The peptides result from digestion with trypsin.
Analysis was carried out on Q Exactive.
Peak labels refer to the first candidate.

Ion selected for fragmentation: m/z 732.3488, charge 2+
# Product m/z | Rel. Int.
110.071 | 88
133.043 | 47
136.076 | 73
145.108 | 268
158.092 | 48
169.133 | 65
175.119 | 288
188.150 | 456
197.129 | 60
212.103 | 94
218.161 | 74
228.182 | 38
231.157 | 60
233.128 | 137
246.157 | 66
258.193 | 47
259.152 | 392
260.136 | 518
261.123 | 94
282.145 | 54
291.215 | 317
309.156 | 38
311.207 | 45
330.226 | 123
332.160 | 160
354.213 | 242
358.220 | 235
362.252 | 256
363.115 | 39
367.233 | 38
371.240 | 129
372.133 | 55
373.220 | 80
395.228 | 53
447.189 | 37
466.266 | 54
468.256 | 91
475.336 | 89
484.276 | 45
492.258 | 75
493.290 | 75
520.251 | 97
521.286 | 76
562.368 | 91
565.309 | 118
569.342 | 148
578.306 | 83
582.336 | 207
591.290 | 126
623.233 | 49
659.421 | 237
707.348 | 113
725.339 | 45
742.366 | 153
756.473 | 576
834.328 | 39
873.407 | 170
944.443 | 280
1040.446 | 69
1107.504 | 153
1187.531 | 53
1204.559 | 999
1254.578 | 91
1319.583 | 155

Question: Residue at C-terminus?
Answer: Arginine, R.

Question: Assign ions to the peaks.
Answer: 175.119 y1 +R, 371.240 y3 +PV, 582.336 y5 +PN, 742.366 y6 +C[Carbamidomethyl], 873.407 y7 +M, 944.443 y8 +A, 1107.504 y9 +Y, 1204.559 y10 +P, 260.136 b1 +[iTRAQ4plex]-D, 520.251 b3 +PY, 591.290 b4 +A, 158.092 y1-NH3, 354.213 y3-NH3, 468.256 y4-NH3, 565.309 y5-NH3, 725.339 y6-NH3, 1187.531 y10-NH3, 492.258 a3, 169.133 PV-CO internal, 197.129 PV internal, 212.103 PN internal, 233.128 PY-CO internal, 261.123 PY internal, 309.156 PNP internal, 332.160 PYA internal, 363.115 AMC[Carbamidomethyl] internal, 372.133 C[Carbamidomethyl]PN internal, 623.233 PYAMC[Carbamidomethyl] internal, 133.043 imm. C(cam), 136.076 imm. Y, 145.108 whole tag

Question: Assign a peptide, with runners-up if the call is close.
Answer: [iTRAQ4plex]-DPYAMC[Carbamidomethyl]PNPVR [high]

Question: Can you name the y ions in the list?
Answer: y1, y3, y5, y6, y7, y8, y9 and y10.

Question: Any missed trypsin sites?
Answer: Missed sites: 0.

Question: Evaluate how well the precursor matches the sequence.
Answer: A theoretical m/z of 732.3482 puts the error at +0.8 ppm.

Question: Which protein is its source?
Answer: Sperm-associated microtubule inner protein 4 (Spmip4, Q9D5Y0), residues 472 to 482.